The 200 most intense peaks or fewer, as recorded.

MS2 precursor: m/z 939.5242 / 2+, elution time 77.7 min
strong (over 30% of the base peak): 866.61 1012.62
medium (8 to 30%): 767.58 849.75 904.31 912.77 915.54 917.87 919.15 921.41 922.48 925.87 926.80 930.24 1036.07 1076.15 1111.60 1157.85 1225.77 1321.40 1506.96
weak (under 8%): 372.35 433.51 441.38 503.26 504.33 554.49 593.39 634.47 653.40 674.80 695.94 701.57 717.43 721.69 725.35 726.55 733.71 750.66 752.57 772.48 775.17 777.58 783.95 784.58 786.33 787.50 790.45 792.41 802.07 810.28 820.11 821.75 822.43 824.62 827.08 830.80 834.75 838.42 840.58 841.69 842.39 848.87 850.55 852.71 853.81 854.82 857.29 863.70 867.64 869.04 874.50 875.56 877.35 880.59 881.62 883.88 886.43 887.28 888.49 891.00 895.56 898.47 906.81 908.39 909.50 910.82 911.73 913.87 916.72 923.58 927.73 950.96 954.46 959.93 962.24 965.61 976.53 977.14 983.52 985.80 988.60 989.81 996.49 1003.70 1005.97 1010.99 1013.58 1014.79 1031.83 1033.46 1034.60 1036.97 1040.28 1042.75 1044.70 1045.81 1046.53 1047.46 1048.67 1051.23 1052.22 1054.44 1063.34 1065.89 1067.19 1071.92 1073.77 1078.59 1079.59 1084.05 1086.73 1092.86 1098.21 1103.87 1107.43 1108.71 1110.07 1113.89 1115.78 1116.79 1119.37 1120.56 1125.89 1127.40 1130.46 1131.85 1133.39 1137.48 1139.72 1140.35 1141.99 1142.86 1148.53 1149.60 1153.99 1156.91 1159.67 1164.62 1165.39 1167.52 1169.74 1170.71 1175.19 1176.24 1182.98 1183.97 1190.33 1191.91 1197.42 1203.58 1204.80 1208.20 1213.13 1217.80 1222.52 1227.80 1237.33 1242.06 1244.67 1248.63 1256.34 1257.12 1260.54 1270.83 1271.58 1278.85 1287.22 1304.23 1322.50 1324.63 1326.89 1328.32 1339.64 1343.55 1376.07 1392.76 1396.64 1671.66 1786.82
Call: DIIVIVNVPPAIMMPQK
Posterior probability: 0.90
Modifications: none | Formula: C86H148N20O22S2 | Bond coverage: 10 of 16 | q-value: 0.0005 | Source protein: Neural cell adhesion molecule 2 (Ncam2, O35136) | Residues: 200-216 | Species: Mus musculus | Observed mass: 1877.034 Da | Residues whose order the peaks leave open: D1-V4, P10-A11, P15-K17
Interpreted peaks: 372.35 -> y3, 441.38 -> b4, 503.26 -> y4, 554.49 -> b5, 634.47 -> y5, 767.58 -> b7, 866.61 -> b8, 867.64 -> b8 13C, 915.54 -> y8, 916.72 -> y8 13C, 1012.62 -> y9, 1013.58 -> y9 13C, 1042.75 -> b10-H2O, 1111.60 -> y10, 1131.85 -> b11, 1225.77 -> y11, 1227.80 -> b12-NH3, 1506.96 -> b14

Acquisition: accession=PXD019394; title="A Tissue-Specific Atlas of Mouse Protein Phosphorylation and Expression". The sample under study is from Mus musculus. Conditions of this sample: run type: fraction series; material: brain; extract: whole proteome, in-gel tryptic digest; fraction: 4. Cleavage enzyme: trypsin. Measured on LTQ Orbitrap (CID). Fragment tolerance: 0.5 m/z.